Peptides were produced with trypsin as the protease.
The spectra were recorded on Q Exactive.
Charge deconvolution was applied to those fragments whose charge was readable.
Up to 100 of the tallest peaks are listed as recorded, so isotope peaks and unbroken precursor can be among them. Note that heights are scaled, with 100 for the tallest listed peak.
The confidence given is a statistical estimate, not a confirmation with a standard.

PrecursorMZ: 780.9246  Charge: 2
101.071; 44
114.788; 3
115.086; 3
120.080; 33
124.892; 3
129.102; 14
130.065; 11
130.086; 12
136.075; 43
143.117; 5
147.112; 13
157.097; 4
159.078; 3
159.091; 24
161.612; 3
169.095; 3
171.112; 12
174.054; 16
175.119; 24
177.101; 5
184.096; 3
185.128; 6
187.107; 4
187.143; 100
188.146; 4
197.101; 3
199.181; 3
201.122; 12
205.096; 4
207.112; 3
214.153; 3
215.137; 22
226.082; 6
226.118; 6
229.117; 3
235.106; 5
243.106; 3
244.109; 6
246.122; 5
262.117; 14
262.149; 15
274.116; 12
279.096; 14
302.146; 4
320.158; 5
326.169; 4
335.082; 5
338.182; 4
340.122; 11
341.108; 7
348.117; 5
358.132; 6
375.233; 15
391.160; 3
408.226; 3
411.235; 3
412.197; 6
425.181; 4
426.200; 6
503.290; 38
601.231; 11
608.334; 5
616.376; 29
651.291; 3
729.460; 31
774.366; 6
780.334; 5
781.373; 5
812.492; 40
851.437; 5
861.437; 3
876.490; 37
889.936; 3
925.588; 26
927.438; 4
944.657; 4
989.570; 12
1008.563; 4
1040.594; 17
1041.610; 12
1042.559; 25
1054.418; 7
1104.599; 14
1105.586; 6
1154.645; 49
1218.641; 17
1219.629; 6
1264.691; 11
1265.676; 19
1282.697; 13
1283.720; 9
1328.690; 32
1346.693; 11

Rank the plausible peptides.
TIQNDIM[Oxidation]LLQLSR
Est. probability: 99%

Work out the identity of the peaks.
imm(Q) 101.071, y1 175.119, a2 187.143, a2 M+1 188.146, b2 215.137, y2 262.149, b3-17 326.169, int QND 358.132, y3 375.233, y4 503.290, y5 616.376, y6 729.460, y7-64 812.492, y7 876.490, y8 989.570, y9 1104.599, y10-64 1154.645, y10 1218.641, y11-64 1282.697, y11-18 1328.690, y11 1346.693

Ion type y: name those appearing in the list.
y1, y2, y3, y4, y5, y6, y7, y8, y9, y10 and y11.